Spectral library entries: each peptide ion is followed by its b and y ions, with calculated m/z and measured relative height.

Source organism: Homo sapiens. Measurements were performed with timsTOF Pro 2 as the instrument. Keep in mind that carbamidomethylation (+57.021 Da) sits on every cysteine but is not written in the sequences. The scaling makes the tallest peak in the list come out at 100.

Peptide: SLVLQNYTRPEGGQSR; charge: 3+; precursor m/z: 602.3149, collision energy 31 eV
mz:300.192 int:61 = b(3)
mz:365.678 int:65 = y(7)²⁺
mz:390.210 int:21 = y(3)
mz:413.276 int:46 = b(4)
mz:494.252 int:45 = y(9)²⁺
mz:632.805 int:100 = y(11)²⁺
mz:633.295 int:29 = y(6)
mz:655.377 int:33 = b(6)
mz:696.834 int:74 = y(12)²⁺
mz:730.348 int:62 = y(7)
mz:753.376 int:58 = y(13)²⁺
mz:802.911 int:60 = y(14)²⁺

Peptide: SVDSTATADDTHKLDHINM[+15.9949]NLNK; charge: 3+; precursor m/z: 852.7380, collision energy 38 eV
mz:389.167 int:83 = b(4)
mz:500.256 int:58 = y(8)²⁺
mz:601.252 int:76 = b(12)²⁺
mz:848.363 int:51 = b(9)
mz:854.925 int:54 = y(14)²⁺
mz:904.427 int:59 = b(17)²⁺
mz:947.957 int:84 = y(16)²⁺
mz:998.481 int:100 = y(17)²⁺
mz:999.504 int:36 = y(8)
mz:1084.524 int:72 = y(19)²⁺
mz:1114.531 int:74 = y(9)
mz:1128.040 int:83 = y(20)²⁺
mz:1185.553 int:65 = y(21)²⁺

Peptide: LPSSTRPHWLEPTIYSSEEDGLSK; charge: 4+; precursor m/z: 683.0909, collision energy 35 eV
mz:234.145 int:52 = y(2)
mz:404.250 int:67 = y(4)
mz:432.701 int:50 = y(8)²⁺
mz:519.277 int:40 = y(5)
mz:531.778 int:40 = b(9)²⁺
mz:557.749 int:92 = y(10)²⁺
mz:588.320 int:68 = b(10)²⁺
mz:642.357 int:42 = b(6)
mz:648.320 int:100 = y(6)
mz:652.841 int:63 = b(11)²⁺
mz:701.367 int:56 = b(12)²⁺
mz:739.410 int:49 = b(7)
mz:751.891 int:35 = b(13)²⁺
mz:777.362 int:37 = y(7)
mz:808.433 int:45 = b(14)²⁺
mz:864.395 int:9 = y(8)
mz:876.469 int:50 = b(8)
mz:927.444 int:35 = y(16)²⁺
mz:933.481 int:43 = b(16)²⁺
mz:951.427 int:61 = y(9)
mz:1062.548 int:4 = b(9)
mz:1114.490 int:36 = y(10)
mz:1175.632 int:23 = b(10)
mz:1227.574 int:37 = y(11)
mz:1304.675 int:11 = b(11)
mz:1502.775 int:38 = b(13)